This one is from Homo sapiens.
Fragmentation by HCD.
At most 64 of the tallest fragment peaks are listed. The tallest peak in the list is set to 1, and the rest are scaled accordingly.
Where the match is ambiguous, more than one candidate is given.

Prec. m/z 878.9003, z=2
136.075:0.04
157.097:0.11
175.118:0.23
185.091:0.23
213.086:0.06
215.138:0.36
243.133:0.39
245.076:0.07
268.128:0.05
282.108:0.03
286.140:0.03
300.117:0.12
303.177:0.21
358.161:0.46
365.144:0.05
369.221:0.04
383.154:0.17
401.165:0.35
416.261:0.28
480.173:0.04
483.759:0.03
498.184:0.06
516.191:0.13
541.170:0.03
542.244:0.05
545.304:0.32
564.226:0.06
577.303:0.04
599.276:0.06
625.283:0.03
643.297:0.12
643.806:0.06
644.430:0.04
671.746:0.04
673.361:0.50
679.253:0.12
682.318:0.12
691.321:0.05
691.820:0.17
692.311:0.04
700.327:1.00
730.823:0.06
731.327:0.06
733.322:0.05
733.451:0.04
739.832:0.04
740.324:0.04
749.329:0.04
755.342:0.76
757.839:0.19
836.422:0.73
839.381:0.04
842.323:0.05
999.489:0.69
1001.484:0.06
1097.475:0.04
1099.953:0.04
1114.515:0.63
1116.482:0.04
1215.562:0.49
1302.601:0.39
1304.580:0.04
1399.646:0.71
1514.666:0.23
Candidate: LEDPSTDYYQELQR
Probability: 0.99
Monoisotopic mass: 1755.7952 Da; Precursor error: -5.2 ppm; Protein's organism: Homo sapiens; Neutral mass: 1755.786 Da; Order not shown by the fragments: L1-E2
Annotation:
immonium Y: 136.075
int PS-CO: 157.097
y1: 175.118
int PS: 185.091
int DP: 213.086
a2: 215.138
b2: 243.133
int ED: 245.076
int PST-H2O: 268.128
int DPS-H2O: 282.108
int PST: 286.140
int DPS: 300.117
y2: 303.177
b3: 358.161
int DPST: 401.165
y3: 416.261
b5: 542.244
y4: 545.304
int PSTDY: 564.226
y9-H2O^2: 599.276
b6-H2O: 625.283
b6: 643.297
y5: 673.361
y11-H2O^2: 691.321
y11-NH3^2: 691.820
y11^2: 700.327
y12-NH3^2: 749.329
y12^2: 757.839
y6: 836.422
y7: 999.489
y8: 1114.515
y9: 1215.562
y10: 1302.601
y11: 1399.646
y12: 1514.666